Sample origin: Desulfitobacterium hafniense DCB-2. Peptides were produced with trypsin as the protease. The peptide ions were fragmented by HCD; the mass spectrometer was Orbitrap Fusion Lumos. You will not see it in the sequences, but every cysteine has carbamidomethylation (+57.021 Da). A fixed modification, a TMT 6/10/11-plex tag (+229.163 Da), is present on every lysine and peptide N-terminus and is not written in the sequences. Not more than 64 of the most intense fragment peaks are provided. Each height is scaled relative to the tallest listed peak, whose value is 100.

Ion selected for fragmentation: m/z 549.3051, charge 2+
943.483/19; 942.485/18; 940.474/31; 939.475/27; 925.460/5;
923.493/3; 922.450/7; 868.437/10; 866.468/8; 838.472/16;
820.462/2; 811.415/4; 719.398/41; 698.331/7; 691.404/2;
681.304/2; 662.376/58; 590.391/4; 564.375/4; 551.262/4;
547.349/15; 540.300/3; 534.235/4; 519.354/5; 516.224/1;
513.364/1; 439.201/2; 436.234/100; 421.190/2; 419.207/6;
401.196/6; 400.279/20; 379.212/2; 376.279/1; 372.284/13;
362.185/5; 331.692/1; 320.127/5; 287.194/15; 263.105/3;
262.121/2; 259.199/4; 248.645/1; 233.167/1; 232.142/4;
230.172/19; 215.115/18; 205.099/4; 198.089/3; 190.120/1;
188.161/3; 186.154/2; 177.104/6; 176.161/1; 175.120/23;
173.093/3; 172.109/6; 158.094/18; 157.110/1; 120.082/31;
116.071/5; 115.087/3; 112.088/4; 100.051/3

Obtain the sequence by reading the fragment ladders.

The precursor's neutral mass is 1096.596 Da, given m/z 549.3051 and charge 2+.

For the y series, read from the C-terminus and start from water plus a proton (19.018):
y1 175.120: +156.102 = R
y2 232.142: +57.022 = G
y3 379.212: +147.070 = F
y4 436.234: +57.022 = G
y5 551.262: +115.028 = D
y6 698.331: +147.069 = F
y7 811.415: +113.084 = L/I
Subtract the last y ion from the whole peptide (MH+): 286.19 = G with the terminal +229.16

b series, N-terminal end first, starting from the mass of a proton (1.007):
b1 287.194: +286.187 = G with the terminal +229.16
b2 400.279: +113.085 = L/I
b3 547.349: +147.070 = F
b4 662.376: +115.027 = D
b5 719.398: +57.022 = G
b6 866.468: +147.070 = F
b7 923.493: +57.025 = G
Taking water and the last b ion from MH+ leaves 156.10 = R

GLFDGFGR matches; calculated mass 1096.587 Da. The masses do not tell L from I, so that choice is not read from the ladders.

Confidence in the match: very strong, 99%
Assigned peaks:
m/z 112.09: immonium R-NH3
m/z 120.08: immonium F
m/z 157.11: y1-H2O
m/z 158.09: y1-NH3
m/z 175.12: y1
m/z 177.10: int(GF-CO)
m/z 205.10: int(GF)
m/z 215.12: y2-NH3
m/z 230.17: intact tag
m/z 232.14: y2
m/z 259.20: a1
m/z 262.12: int(GFG)
m/z 263.11: int(FD)
m/z 287.19: b1
m/z 320.13: int(FDG)
m/z 362.19: y3-NH3
m/z 372.28: a2
m/z 379.21: y3
m/z 400.28: b2
m/z 419.21: y4-NH3
m/z 436.23: y4
m/z 519.35: a3
m/z 534.24: y5-NH3
m/z 540.30: precursor-H2O 2+
m/z 547.35: b3
m/z 551.26: y5
m/z 662.38: b4
m/z 681.30: y6-NH3
m/z 691.40: a5
m/z 698.33: y6
m/z 719.40: b5
m/z 811.42: y7
m/z 838.47: a6
m/z 866.47: b6
m/z 923.49: b7